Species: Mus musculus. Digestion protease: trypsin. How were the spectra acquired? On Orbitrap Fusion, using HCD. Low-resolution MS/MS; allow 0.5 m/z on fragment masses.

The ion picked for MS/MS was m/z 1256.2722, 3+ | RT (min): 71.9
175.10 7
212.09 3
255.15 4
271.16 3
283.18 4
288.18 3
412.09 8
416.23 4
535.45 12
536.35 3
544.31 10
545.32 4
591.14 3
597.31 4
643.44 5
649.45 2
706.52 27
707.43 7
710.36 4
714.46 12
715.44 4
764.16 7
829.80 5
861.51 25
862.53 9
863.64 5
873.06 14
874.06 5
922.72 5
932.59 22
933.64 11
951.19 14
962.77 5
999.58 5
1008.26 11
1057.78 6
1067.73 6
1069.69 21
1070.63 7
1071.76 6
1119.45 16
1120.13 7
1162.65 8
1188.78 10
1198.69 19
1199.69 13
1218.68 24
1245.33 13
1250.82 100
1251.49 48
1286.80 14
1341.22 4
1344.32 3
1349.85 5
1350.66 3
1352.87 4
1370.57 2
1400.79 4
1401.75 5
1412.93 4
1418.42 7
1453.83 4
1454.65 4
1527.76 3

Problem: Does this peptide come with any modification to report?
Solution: Modifications to report: none.

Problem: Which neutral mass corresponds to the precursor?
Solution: It is 3765.795 Da, since (m/z − 1.00728) × 3 gives that value.

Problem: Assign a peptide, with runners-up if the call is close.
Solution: GGPAEGQLQENDRVAMVNGVSMDNVEHAFAVQQLR (99%)

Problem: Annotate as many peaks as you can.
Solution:
- 175.10: y1+
- 288.18: y2+
- 416.23: y3+
- 544.31: y4+
- 643.44: y5+
- 714.46: y6+
- 861.51: y7+
- 932.59: y8+
- 1069.69: y9+
- 535.45: y9++
- 1198.69: y10+
- 649.45: y11++
- 706.52: y12++
- 764.16: y13++
- 873.06: y15++
- 922.72: y16++
- 951.19: y17++
- 1008.26: y18++
- 1400.79: y25++
- 1119.45: y30+++
- 1162.65: y31+++
- 1218.68: y33+++
- 212.09: b3+
- 283.18: b4+
- 412.09: b5+
- 597.31: b7+
- 710.36: b8+
- 1349.85: b26++
- 1418.42: b27++
- 1453.83: b28++
- 271.16: y2-NH3+
- 255.15: a4+
- 545.32: y4+ 13C
- 715.44: y6+ 13C
- 862.53: y7+ 13C
- 933.64: y8+ 13C
- 1070.63: y9+ 13C
- 1199.69: y10+ 13C

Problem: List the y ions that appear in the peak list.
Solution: y1, y2, y3, y4, y5, y6, y7, y8, y9, y10, y11, y12, y13, y15, y16, y17, y18, y25, y30, y31 and y33.

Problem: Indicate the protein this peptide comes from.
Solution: Tight junction protein 1 (Tjp1, P39447), residues 62 to 96.

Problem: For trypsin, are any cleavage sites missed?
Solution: Cleavage was missed after R13, for a total of 1.

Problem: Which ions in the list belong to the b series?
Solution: b3, b4, b5, b7, b8, b26, b27 and b28.